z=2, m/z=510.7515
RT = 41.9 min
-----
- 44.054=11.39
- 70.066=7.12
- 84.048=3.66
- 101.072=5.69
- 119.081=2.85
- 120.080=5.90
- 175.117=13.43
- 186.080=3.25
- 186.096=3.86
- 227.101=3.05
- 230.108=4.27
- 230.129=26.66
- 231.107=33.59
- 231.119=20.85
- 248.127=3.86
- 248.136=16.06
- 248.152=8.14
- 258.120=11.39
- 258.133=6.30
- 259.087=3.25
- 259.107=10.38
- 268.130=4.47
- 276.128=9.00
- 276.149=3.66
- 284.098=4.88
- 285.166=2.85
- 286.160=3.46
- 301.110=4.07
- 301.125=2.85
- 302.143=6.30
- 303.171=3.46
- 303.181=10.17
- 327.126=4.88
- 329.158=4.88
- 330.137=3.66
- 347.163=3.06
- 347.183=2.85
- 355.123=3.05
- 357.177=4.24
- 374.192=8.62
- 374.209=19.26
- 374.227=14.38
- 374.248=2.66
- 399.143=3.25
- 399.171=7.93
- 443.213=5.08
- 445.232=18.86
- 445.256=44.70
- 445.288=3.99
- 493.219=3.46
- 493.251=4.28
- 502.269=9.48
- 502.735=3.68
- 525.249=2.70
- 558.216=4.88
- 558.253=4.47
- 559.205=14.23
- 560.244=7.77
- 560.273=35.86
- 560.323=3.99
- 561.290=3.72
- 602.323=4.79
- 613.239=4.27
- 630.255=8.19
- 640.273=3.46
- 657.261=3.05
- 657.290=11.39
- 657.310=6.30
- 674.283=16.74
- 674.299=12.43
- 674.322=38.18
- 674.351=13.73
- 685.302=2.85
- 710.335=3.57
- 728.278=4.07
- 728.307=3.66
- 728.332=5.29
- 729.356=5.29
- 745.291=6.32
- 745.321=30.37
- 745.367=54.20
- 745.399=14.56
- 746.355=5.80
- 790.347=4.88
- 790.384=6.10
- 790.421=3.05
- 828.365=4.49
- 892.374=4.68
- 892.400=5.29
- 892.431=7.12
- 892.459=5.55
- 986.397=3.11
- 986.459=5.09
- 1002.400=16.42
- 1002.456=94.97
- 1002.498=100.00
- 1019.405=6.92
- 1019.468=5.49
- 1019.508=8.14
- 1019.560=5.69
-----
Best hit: QFANDAAQR
Est. probability: 0.99
Modified residues: none; Molecular formula: C42H65N15O15; Explained intensity: 34%; Backbone bonds with an ion: 8 of 8; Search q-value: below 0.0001; Protein: Trigger factor (tig, A5VJ93); Species: Limosilactobacillus reuteri; Observed mass: 1019.488 Da; Residues the ladder does not order: none
Explained peaks: {"a1": 101.072, "F immonium": 120.080, "y1": 175.117, "a2": 248.136, "b2-H2O": 258.120, "b2-NH3": 259.107, "b2": 276.128, "y2-H2O": 285.166, "y2-NH3": 286.160, "internal AND": 301.110, "y2": 303.181, "b3-H2O": 329.158, "b3-NH3": 330.137, "b3": 347.163, "y3-NH3": 357.177, "y3": 374.209, "b4-H2O": 443.213, "y4": 445.256, "b5-H2O": 558.216, "b5-NH3": 559.205, "y5": 560.273, "b6-NH3": 630.255, "y6-NH3": 657.290, "y6": 674.322, "y7-NH3": 728.332, "y7": 745.367, "b8-H2O": 828.365, "y8": 892.431}

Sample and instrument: The study characterizes membrane vesicles shed by Lactobacillus species and compares the protein content of purified vesicles with that of the producing cell pellets. Vesicles and pellets were harvested at 60 h from anaerobic MRS cultures in biological triplicate and analysed by shotgun proteomics. Experimental condition: organism: Lactobacillus reuteri; strain: ATCC 23272; material: cell pellet; time: 60 h growth; medium: MRS broth, anaerobic. The proteins underwent trypsin digestion. The experiment used TripleTOF 5600 as its mass spectrometer.